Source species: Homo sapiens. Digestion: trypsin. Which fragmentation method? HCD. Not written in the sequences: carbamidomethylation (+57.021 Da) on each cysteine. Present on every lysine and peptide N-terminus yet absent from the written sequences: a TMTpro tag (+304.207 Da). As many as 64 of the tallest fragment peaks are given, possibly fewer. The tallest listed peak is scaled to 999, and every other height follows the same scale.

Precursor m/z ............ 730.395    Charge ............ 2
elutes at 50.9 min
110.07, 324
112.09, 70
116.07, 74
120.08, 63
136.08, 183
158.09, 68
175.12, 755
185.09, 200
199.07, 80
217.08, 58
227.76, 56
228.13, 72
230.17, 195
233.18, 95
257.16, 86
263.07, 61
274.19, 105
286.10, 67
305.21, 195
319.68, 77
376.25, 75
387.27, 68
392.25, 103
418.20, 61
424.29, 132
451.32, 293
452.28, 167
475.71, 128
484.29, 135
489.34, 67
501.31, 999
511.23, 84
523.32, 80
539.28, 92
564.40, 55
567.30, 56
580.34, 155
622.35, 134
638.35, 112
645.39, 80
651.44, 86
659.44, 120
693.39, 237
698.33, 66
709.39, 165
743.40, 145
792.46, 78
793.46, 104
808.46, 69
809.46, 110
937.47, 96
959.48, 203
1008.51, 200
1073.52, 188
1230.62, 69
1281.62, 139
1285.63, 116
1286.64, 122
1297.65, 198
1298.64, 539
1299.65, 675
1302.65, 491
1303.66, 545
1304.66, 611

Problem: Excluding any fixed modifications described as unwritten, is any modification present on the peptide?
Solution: Modifications to report: none.

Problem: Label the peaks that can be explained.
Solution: y1 +R 175.12; y2 +V 274.19; y3 +L 387.27; y4 +N 501.31; y8 937.47; y9 +A 1008.51; b1 +F 452.28; b2 +A 523.32; b3 +G 580.34; b4 +Y 743.40; b6 +TD 959.48; b7 +N 1073.52; y1-NH3 158.09; y2-NH3 257.16; y4-NH3 484.29; a1 424.29; immonium R-NH3 112.09; immonium F 120.08; immonium Y 136.08; cleaved tag 305.21

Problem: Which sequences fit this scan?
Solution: FAGYTDNLVR (confidence 99%)